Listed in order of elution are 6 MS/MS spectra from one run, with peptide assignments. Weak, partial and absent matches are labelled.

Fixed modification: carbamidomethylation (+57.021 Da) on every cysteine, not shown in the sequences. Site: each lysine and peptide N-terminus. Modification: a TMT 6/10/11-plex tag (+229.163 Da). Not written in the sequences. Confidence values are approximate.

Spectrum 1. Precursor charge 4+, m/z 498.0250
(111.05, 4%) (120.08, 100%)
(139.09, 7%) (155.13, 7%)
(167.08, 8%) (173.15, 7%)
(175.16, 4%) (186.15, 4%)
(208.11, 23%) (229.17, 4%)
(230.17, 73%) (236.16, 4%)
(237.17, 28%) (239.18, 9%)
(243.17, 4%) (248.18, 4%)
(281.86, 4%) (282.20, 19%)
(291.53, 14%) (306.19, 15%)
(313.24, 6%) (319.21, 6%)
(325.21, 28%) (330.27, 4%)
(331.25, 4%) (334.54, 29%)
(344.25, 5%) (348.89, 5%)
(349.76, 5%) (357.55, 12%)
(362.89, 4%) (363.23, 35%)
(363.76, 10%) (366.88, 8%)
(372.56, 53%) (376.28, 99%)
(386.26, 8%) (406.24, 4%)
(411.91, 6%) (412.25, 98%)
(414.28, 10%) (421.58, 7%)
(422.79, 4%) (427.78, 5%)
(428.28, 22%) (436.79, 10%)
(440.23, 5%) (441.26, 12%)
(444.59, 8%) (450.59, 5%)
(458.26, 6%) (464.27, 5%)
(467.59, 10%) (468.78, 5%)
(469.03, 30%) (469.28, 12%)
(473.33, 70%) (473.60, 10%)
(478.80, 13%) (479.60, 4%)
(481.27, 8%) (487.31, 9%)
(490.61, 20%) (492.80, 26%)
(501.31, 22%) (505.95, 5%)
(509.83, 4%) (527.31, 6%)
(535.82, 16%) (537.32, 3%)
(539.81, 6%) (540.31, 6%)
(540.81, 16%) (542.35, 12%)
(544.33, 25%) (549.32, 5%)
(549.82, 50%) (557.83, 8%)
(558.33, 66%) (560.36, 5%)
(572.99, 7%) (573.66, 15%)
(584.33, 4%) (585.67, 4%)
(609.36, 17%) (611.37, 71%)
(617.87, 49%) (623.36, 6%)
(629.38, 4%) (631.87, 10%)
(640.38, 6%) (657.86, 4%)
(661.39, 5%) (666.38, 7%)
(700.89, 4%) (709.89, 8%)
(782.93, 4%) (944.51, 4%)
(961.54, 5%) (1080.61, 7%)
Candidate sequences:
- RKEENFS(ph)SPK, probable
- RKEENFSS(ph)PK, unlikely
The doubt is over which residue is modified.
PTMs: phosphorylation on S7
Calculated mass: 1988.0701 Da
Order not shown by the fragments: R1-E3
Assignments (best match): 120.08 (imm(F)), 230.17 (intact tag), 237.17 (y2 2+), 291.53 (b3 3+), 334.54 (b4 3+), 363.76 (b2-NH3 2+), 372.56 (b5 3+), 376.28 (y1), 421.58 (b6 3+), 428.28 (b3-NH3 2+), 436.79 (b3 2+), 473.33 (y2), 492.80 (b4-NH3 2+), 501.31 (b4 2+), 542.35 (y3-H2O), 549.32 (b5-H2O 2+), 549.82 (b5-NH3 2+), 558.33 (b5 2+), 560.36 (y3), 623.36 (b6-NH3 2+), 629.38 (y4-H3PO4), 631.87 (b6 2+), 666.38 (b7-H3PO4 2+), 709.89 (b8-H3PO4 2+)

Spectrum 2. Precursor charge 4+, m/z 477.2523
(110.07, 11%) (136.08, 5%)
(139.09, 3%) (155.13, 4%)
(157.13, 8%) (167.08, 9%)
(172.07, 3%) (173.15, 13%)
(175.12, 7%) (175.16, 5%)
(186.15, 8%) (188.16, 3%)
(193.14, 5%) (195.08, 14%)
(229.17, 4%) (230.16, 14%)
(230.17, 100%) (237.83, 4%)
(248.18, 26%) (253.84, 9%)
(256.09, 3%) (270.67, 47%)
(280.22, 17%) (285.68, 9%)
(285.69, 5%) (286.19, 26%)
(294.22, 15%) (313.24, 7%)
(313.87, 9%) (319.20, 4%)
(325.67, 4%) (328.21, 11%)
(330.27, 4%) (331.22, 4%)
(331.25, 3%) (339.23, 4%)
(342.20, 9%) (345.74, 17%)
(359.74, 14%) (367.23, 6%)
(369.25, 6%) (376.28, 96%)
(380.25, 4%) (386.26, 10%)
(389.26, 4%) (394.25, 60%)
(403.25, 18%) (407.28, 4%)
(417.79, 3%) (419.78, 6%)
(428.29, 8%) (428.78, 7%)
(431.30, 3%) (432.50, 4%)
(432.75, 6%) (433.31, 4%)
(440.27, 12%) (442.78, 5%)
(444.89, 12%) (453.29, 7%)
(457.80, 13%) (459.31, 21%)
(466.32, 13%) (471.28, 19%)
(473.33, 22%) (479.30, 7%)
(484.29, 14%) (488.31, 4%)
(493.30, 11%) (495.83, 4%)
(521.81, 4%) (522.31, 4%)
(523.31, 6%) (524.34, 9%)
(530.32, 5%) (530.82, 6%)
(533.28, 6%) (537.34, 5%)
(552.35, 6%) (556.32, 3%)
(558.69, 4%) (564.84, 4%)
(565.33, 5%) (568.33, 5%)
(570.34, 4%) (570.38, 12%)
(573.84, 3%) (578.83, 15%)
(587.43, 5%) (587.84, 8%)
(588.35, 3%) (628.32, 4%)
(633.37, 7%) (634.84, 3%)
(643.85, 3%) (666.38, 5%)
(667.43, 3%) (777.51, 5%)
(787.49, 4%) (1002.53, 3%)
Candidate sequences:
- KMS(ph)PTGNEM(ox)K, confident
PTMs: phosphorylation on S3 and oxidation on M9
Calculated mass: 1904.9710 Da
Order not shown by the fragments: S3-E8
Assignments: 230.17 (intact tag), 294.22 (b1 2+), 359.74 (b2 2+), 376.28 (y1), 394.25 (b3-H3PO4 2+), 442.78 (b4-H3PO4 2+), 459.31 (y2-CH4SO), 493.30 (b5-H3PO4 2+), 521.81 (b6-H3PO4 2+), 522.31 (b6-H3PO4 2+ iso1), 523.31 (y2), 533.28 (b5-H2O 2+), 578.83 (b7-H3PO4 2+), 587.43 (b1), 588.35 (y3-CH4SO), 787.49 (b3-H3PO4)

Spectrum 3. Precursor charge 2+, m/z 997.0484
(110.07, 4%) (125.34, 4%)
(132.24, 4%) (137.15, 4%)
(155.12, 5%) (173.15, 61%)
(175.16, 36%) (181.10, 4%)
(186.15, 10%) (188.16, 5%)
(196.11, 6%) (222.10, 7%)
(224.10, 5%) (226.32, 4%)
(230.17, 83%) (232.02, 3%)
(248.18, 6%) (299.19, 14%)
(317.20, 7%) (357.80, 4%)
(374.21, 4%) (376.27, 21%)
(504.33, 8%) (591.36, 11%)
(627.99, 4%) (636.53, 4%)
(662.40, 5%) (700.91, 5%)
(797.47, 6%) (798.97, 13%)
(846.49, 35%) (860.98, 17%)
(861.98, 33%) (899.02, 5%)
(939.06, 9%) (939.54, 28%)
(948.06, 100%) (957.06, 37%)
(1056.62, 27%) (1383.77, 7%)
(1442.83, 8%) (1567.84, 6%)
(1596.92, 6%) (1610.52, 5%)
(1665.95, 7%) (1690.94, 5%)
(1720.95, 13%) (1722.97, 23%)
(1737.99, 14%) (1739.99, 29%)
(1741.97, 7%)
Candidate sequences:
- S(ph)PVSTRPLPSASQK, confident
PTMs: phosphorylation on S1
Calculated mass: 1992.0811 Da
Order not shown by the fragments: P2-V3, S4-R6, P7-L8, P9-S10
Assignments: 230.17 (intact tag), 376.27 (y1), 504.33 (y2), 591.36 (y3), 662.40 (y4), 700.91 (y11 2+), 798.97 (y13 2+), 846.49 (y6), 948.06 (precursor-H3PO4 2+), 1056.62 (y8), 1383.77 (y11-NH3), 1596.92 (y13)

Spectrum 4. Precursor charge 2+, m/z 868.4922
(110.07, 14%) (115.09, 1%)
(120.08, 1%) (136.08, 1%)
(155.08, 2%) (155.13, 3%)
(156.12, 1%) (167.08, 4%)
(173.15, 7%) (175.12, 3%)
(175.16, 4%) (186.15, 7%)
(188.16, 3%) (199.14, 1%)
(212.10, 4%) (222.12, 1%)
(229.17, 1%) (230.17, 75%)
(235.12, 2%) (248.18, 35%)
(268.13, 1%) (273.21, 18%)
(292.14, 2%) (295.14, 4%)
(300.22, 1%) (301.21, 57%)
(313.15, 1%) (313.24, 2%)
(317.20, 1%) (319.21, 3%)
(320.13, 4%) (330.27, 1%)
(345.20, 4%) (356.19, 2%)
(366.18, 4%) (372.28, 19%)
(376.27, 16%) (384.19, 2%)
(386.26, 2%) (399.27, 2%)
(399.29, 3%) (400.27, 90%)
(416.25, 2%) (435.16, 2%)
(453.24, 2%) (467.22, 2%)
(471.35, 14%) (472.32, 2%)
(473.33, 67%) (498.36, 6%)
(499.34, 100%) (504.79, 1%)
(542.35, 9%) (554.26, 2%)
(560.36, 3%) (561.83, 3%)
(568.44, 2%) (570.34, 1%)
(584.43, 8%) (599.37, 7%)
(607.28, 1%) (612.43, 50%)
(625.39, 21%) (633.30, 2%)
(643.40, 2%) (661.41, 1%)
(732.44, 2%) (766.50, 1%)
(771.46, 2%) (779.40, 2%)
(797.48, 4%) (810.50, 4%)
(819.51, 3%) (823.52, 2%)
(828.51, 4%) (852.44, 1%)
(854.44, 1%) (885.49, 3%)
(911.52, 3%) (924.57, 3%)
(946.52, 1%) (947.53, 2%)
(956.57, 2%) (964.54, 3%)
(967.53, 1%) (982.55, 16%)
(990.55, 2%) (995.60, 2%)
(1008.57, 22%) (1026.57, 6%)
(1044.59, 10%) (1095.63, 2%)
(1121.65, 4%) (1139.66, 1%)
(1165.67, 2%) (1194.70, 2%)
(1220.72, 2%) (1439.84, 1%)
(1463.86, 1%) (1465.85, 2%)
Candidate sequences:
- AVVLPGGT(ph)ATSPK, likely
- AVVLPGGTAT(ph)SPK, unlikely
- AVVLPGGTATS(ph)PK, unlikely
The doubt is over which residue is modified.
Assignments (best match): 155.08 (int. PG), 199.14 (int. VV), 212.10 (int. PGG), 230.17 (intact tag), 273.21 (a1), 301.21 (b1), 372.28 (a2), 376.27 (y1), 400.27 (b2), 471.35 (a3), 473.33 (y2), 499.34 (b3), 542.35 (y3-H2O), 560.36 (y3), 584.43 (a4), 612.43 (b4), 643.40 (y4-H2O), 661.41 (y4), 732.44 (y5), 766.50 (b6), 819.51 (precursor-H3PO4 2+), 823.52 (b7), 1026.57 (y9-H3PO4), 1139.66 (y10-H3PO4), 1165.67 (b11-H3PO4)

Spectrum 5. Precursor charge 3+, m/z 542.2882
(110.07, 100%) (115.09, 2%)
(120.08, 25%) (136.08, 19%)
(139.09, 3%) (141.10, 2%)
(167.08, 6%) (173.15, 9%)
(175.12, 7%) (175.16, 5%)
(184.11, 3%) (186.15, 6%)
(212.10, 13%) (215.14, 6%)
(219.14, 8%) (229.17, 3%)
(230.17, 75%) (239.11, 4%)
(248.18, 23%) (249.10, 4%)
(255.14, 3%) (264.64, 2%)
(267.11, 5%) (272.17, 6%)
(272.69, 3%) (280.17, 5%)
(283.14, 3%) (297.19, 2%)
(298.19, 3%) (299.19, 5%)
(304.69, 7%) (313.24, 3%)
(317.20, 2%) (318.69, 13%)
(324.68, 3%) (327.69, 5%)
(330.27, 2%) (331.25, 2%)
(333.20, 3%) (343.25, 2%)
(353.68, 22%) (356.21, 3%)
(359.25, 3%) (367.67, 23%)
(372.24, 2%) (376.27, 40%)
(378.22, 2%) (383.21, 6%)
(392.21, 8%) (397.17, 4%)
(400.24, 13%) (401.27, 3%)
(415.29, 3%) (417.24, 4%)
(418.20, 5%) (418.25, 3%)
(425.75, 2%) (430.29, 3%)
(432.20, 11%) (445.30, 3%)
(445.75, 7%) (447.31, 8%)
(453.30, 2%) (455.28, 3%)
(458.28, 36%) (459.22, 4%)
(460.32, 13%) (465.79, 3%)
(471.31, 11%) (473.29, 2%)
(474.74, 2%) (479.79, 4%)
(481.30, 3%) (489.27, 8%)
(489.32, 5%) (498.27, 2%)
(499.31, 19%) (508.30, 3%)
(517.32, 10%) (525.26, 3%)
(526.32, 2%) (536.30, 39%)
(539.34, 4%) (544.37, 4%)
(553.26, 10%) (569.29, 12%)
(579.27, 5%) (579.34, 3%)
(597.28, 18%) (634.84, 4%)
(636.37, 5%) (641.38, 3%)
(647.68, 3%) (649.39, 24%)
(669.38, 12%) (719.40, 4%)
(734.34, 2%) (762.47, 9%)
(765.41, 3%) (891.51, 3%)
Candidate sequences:
- S(ph)TVHEILCK, probable
- ST(ph)VHEILCK, unlikely
The doubt is over which residue is modified.
PTMs: phosphorylation on S1
Calculated mass: 1623.8461 Da
Order not shown by the fragments: T2-V3
Assignments (best match): 110.07 (imm(H)), 230.17 (intact tag), 239.11 (int. HE-CO), 249.10 (int. HE-H2O), 267.11 (int. HE), 318.69 (b4-H3PO4 2+), 359.25 (y1-NH3), 367.67 (b4 2+), 376.27 (y1), 383.21 (b5-H3PO4 2+), 397.17 (b1), 400.24 (b2-H3PO4), 432.20 (b5 2+), 499.31 (b3-H3PO4), 536.30 (y2), 569.29 (a3), 579.27 (b3-H2O), 597.28 (b3), 636.37 (b4-H3PO4), 649.39 (y3), 734.34 (b4), 762.47 (y4), 765.41 (b5-H3PO4), 891.51 (y5)

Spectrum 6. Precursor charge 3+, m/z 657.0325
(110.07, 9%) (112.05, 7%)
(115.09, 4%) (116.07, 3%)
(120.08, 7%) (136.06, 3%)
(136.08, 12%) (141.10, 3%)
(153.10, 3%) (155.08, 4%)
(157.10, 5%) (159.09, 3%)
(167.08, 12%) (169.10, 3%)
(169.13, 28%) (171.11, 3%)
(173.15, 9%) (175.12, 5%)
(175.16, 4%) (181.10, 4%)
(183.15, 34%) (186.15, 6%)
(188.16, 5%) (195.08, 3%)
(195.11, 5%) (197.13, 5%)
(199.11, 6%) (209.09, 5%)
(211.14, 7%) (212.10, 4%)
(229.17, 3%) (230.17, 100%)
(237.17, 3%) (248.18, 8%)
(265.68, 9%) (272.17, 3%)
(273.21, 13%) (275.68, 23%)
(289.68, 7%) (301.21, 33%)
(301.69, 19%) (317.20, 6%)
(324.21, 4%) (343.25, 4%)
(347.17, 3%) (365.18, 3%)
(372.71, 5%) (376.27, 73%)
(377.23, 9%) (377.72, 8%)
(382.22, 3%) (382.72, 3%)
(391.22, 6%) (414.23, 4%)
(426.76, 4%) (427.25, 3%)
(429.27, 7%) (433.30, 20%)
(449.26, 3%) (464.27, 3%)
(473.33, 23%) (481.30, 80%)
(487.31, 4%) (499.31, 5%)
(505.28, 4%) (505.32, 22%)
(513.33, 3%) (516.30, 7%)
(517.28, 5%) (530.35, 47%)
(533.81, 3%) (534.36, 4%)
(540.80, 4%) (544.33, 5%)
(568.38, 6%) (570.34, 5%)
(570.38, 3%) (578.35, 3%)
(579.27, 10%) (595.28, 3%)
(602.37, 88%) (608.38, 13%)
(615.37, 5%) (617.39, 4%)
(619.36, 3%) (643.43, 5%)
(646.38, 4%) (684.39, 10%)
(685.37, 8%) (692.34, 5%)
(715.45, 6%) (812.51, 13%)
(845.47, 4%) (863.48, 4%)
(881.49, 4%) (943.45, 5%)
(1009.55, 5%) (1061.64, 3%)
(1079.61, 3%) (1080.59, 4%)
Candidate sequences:
- APT(ph)PPSTPVPLPEK, probable
- APTPPST(ph)PVPLPEK, unlikely
The doubt is over which residue is modified.
PTMs: phosphorylation on T3
Calculated mass: 1968.0739 Da
Order not shown by the fragments: P2-T3, P4-V9
Assignments (best match): 230.17 (intact tag), 273.21 (a1), 301.21 (b1), 301.69 (y3 2+), 376.27 (y1), 481.30 (b3-H3PO4), 487.31 (y2-H2O), 505.32 (y2), 578.35 (b4-H3PO4), 579.27 (b3), 602.37 (y3), 715.45 (y4), 812.51 (y5), 863.48 (b7-H3PO4), 943.45 (b7-H2O)

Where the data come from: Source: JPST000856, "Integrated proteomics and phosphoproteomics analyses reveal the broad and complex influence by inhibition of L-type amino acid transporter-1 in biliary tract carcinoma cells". Sample: Homo sapiens. The sample: strain: HuCCT1; material: biliary tract cancer cells; extract: IMAC phosphopeptide enrichment. The proteins were cleaved with trypsin. Tandem mass spectra were obtained on Q Exactive.